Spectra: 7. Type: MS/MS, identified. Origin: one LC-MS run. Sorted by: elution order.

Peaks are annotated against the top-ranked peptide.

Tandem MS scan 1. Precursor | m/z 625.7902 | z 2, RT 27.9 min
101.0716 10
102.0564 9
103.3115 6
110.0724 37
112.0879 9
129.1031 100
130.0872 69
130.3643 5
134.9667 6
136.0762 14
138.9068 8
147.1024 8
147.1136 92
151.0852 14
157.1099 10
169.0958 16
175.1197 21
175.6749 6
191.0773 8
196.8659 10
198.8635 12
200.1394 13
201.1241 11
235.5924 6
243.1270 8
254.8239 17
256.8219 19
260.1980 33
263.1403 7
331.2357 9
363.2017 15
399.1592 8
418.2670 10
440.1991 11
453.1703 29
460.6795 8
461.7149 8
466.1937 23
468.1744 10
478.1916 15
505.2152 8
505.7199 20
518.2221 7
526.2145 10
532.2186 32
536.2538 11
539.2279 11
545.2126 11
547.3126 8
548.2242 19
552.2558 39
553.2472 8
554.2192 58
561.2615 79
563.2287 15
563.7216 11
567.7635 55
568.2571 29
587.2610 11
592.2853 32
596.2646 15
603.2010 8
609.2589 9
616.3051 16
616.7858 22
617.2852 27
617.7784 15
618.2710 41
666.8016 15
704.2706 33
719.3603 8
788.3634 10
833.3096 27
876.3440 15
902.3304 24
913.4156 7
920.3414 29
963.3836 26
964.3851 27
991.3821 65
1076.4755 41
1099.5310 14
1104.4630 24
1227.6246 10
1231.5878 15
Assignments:
y1-18	129.1031
y1	147.1136
y1-17	130.0872
b9	991.3821
a10	1076.4755
b6	704.2706
y2	260.1980
b4	532.2186
b8	920.3414
b7	833.3096
prec-17^2+	617.2852
a9 isotope	964.3851
a9	963.3836
b8-18	902.3304
b10	1104.4630
prec-18^2+	616.7858
y10-17^2+	539.2279
y4	418.2670
y3	331.2357
R-17 immonium	112.0879
E immonium	102.0564
y5	547.3126
y7	719.3603
b8^2+	460.6795
Potential peptides:
1. RMEDGDESALK (99%)
Formula: C49H83N15O21S | Precursor error: +4.0 ppm

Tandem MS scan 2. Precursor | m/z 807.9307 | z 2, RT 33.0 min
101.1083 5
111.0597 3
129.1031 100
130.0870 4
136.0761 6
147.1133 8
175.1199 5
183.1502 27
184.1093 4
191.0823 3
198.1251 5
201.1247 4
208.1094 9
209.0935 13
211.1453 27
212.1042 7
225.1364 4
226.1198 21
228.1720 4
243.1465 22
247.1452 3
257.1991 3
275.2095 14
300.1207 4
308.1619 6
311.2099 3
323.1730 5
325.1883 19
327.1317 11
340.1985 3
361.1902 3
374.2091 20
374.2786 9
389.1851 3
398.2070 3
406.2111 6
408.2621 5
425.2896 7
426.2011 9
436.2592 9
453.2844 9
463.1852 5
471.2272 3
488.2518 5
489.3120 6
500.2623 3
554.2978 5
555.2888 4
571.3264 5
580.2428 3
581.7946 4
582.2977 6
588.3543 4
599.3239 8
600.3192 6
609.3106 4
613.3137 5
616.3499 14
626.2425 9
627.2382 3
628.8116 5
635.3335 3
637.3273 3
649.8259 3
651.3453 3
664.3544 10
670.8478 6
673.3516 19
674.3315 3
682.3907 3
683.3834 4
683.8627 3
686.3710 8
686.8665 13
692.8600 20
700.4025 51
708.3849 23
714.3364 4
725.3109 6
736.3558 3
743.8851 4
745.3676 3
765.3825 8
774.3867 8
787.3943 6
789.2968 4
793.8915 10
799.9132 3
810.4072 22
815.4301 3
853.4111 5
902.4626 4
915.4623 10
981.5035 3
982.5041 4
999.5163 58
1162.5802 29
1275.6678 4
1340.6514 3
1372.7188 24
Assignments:
y1-18	129.1031
y9	999.5163
y6	700.4025
y10	1162.5802
y12	1372.7188
b2	243.1465
b2-17	226.1198
int(PIY)	374.2091
int(NPI)	325.1883
y2	275.2095
b5	616.3499
y12^2+	686.8665
int(DPN)	327.1317
b8	915.4623
int(PSDPND)	626.2425
int(PNDV)	426.2011
b4-17	436.2592
y3	374.2786
b4	453.2844
y1	147.1133
b5-17	599.3239
a4	425.2896
Y immonium	136.0761
b3-17	323.1730
int(NPIY)	488.2518
int(YPSD)	463.1852
a1	101.1083
int(PNDVK)	554.2978
b2-18	225.1364
int(PSD)	300.1207
y11	1275.6678
y10^2+	581.7946
a5	588.3543
y13^2+	743.8851
y1-17	130.0870
y8	902.4626
y7	815.4301
b3	340.1985
y2-18	257.1991
y9^2+	500.2623
y9-18	981.5035
y6-18	682.3907
b12	1340.6514
Potential peptides:
1. KNPIYPSDPNDVKK (99%)
Formula: C72H115N19O23 | Precursor error: +3.4 ppm

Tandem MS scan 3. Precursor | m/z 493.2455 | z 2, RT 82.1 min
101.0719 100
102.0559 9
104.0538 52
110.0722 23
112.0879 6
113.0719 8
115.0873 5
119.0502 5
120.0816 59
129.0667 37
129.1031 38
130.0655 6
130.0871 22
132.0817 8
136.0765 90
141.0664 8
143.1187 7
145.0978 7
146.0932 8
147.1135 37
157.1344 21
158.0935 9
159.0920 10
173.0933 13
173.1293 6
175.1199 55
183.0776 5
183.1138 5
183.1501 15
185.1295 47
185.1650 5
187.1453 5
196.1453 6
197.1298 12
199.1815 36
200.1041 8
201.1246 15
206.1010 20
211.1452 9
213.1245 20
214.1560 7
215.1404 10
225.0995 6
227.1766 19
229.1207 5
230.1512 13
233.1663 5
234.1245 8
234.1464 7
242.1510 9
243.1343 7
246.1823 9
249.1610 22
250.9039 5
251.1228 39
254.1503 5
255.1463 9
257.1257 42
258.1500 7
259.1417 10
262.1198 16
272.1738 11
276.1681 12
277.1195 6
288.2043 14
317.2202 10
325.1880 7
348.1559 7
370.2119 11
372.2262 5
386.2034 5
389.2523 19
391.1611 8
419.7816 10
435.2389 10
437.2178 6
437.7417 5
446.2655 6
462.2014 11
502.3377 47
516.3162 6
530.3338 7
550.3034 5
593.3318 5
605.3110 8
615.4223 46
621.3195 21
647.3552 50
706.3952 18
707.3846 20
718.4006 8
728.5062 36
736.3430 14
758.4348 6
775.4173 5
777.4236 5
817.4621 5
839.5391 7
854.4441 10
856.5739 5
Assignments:
F immonium	120.0816
M immonium	104.0538
a2	251.1228
y1-18	129.1031
y1	147.1135
y1-17	130.0871
y3	317.2202
y7	854.4441
E immonium	102.0559
y2	246.1823
y4	446.2655
y5	593.3318
Potential peptides:
1. MFNFEAVK (99%)
Formula: C46H68N10O12S | Precursor error: +2.6 ppm
Likely interfering peptide: GAQLILLTR (2+), giving b2 129.0667, y1 175.1199, b3 257.1257, y2 276.1681, b4 370.2119, y3 389.2523, y4 502.3377, y5 615.4223, y6 728.5062

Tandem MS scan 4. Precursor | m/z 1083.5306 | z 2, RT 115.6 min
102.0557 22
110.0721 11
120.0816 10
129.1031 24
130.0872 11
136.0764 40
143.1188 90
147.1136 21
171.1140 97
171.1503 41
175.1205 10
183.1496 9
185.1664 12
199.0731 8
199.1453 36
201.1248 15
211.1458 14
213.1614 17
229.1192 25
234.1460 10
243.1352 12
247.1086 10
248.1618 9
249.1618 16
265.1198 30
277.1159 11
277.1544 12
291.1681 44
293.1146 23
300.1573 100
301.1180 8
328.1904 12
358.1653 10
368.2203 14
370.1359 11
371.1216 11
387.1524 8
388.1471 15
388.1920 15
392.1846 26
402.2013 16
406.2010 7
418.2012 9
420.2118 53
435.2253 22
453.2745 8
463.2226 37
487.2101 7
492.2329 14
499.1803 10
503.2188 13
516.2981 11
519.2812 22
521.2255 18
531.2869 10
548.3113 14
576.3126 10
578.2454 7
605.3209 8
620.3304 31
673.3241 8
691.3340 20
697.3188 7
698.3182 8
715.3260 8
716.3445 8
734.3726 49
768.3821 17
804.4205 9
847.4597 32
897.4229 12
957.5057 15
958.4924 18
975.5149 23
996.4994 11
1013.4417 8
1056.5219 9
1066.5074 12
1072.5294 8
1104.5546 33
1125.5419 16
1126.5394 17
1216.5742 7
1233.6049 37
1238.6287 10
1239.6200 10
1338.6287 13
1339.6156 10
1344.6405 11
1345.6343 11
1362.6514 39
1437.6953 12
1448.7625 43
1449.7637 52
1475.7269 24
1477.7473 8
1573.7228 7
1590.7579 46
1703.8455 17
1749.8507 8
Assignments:
b3	300.1573
b2	171.1140
a2	143.1188
y4	420.2118
y7	734.3726
y14	1590.7579
y3	291.1681
Y immonium	136.0764
y12	1362.6514
y11	1233.6049
b4	463.2226
y10	1104.5546
y8	847.4597
y6	620.3304
int(EY-28)	265.1198
int(YLD)	392.1846
int(LD)	229.1192
y13	1475.7269
y1-18	129.1031
int(EY)	293.1146
y9	975.5149
y5	519.2812
a4	435.2253
E immonium	102.0557
y1	147.1136
b6	691.3340
y9-17	958.4924
int(EYLD)	521.2255
y15	1703.8455
y4-18	402.2013
int(YL-28)	249.1618
y9-18	957.5057
int(TV)	201.1248
int(IEY-18)	388.1920
a5	548.3113
int(YL)	277.1544
int(IE)	243.1352
y12-18 isotope	1345.6343
y12-18	1344.6405
y1-17	130.0872
int(DLE)	358.1653
b5	576.3126
y2	234.1460
b7	804.4205
b6-18	673.3241
int(EEQ)	387.1524
y14-17	1573.7228
int(IEY)	406.2010
int(DLEE)	487.2101
y11-17	1216.5742
Potential peptides:
1. GIEYLDLEEEQLNTVEGSK (99%)
Formula: C93H148N22O37 | Precursor error: +4.2 ppm

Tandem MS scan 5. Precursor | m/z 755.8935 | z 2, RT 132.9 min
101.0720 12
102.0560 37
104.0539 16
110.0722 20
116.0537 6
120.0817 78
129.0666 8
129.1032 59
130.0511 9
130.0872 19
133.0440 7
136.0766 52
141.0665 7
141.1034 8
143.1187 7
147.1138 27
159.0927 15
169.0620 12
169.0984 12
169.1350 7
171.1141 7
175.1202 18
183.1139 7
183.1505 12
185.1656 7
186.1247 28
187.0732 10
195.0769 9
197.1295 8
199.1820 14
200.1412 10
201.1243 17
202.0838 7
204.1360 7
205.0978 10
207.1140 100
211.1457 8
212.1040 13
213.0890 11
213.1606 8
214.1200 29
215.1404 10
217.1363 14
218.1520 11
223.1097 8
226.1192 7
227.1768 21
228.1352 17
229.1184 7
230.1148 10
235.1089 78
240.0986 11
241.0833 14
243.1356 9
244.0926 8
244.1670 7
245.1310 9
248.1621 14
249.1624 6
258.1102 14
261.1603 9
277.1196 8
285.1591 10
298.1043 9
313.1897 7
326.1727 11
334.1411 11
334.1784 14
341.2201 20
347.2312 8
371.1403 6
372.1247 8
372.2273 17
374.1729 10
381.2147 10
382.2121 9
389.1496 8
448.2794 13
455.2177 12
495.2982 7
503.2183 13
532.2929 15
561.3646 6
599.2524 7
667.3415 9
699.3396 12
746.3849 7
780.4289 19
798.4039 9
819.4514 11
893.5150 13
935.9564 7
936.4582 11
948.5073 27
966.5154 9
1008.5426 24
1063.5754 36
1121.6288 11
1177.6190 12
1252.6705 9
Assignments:
a2	207.1140
b2	235.1089
F immonium	120.0817
y1-18	129.1032
E immonium	102.0560
y9	1063.5754
y8-18	948.5073
y1	147.1138
y1-17	130.0872
y9^2+	532.2929
y2	248.1621
b3	334.1784
int(PFEE)	503.2183
y4	448.2794
y10	1177.6190
y7	819.4514
int(PFE)	374.1729
y8	966.5154
y3	347.2312
y5	561.3646
Potential peptides:
1. SFVNPFEELTVTK (99%)
Formula: C70H107N15O22 | Precursor error: +0.6 ppm

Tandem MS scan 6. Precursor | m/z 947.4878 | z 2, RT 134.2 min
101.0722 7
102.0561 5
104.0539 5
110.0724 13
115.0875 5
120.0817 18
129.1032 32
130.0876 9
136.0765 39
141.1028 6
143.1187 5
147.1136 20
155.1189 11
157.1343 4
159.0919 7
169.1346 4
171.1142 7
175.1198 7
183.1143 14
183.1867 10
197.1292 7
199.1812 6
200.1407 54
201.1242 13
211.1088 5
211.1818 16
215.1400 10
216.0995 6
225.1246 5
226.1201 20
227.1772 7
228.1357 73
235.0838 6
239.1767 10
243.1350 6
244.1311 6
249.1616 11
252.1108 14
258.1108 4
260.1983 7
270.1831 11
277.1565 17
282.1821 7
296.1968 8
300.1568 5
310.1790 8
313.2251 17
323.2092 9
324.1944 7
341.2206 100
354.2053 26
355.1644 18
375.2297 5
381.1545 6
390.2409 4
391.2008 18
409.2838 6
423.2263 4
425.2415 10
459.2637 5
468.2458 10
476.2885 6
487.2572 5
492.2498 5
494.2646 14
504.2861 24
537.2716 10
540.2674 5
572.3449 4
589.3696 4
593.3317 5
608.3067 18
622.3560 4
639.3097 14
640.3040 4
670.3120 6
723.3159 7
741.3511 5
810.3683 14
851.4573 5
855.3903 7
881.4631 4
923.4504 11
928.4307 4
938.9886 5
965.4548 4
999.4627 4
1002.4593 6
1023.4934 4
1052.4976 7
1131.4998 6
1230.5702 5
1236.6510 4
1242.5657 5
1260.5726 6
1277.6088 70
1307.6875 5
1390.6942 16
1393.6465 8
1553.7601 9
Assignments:
b3	341.2206
b2	228.1357
y11	1277.6088
a2	200.1407
Y immonium	136.0765
y1-18	129.1032
b4	504.2861
int(PQ)	226.1201
y1	147.1136
y5	608.3067
F immonium	120.0817
int(PQE)	355.1644
a3	313.2251
int(LY)	277.1565
y12	1390.6942
int(LS-18)	183.1143
y7	810.3683
y11^2+	639.3097
int(LS)	201.1242
y8	923.4504
int(LY-28)	249.1616
int(EL-28)	215.1400
y4	537.2716
int(LPQE)	468.2458
y1-17	130.0876
y13	1553.7601
b3-18	323.2092
Q immonium	101.0722
int(LL)	227.1772
y9	1052.4976
b3-17	324.1944
a4	476.2885
y11-17	1260.5726
int(PQELSD)	670.3120
int(EL)	243.1350
int(LL-28)	199.1812
b4-17	487.2572
int(EL-18)	225.1246
E immonium	102.0561
b2-17	211.1088
y15-18^2+	881.4631
int(QE)	258.1108
y3	423.2263
int(LLY)	390.2409
Potential peptides:
1. NLLYLPQELSDANFEK (99%)
Formula: C86H132N20O28 | Precursor error: +4.8 ppm

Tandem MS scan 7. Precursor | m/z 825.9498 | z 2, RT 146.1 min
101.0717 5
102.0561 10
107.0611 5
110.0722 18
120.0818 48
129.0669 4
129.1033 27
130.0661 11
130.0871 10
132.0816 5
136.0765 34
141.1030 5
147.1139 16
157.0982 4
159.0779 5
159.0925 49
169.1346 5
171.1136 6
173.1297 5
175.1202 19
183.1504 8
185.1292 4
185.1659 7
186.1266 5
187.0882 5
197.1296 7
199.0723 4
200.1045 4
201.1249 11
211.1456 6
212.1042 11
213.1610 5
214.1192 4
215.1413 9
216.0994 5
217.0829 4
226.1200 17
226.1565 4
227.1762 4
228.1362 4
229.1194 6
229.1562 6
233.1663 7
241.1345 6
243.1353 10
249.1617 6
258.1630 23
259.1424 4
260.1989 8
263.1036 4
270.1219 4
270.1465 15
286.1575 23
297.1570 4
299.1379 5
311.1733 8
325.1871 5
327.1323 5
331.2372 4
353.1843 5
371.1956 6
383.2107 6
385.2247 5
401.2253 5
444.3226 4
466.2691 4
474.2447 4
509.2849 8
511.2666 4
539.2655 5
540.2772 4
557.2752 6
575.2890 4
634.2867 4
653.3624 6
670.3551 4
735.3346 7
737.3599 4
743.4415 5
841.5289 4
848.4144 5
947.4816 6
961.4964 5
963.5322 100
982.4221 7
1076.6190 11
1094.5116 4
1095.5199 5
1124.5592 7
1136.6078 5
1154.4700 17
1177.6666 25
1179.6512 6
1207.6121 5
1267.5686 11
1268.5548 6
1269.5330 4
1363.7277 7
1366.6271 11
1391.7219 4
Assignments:
y8	963.5322
W immonium	159.0925
Y immonium	136.0765
y10	1177.6666
y1	175.1202
b3-18	270.1465
y9	1076.6190
int(PNV)	311.1733
y11	1363.7277
y5	653.3624
b5-18	557.2752
int(IPN)	325.1871
y2-17	259.1424
b6-18	670.3551
y4	540.2772
b4	474.2447
b5	575.2890
Potential peptides:
1. SSLWTIPNVLTYTR (99%)
Formula: C76H119N19O22 | Precursor error: +4.4 ppm

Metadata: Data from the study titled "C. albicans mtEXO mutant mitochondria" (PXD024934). Sample from Candida albicans. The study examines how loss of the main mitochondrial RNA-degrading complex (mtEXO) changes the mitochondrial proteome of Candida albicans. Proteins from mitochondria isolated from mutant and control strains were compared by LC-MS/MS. The sample was digested using trypsin. MS instrument: LTQ Orbitrap Elite | fragmentation: HCD.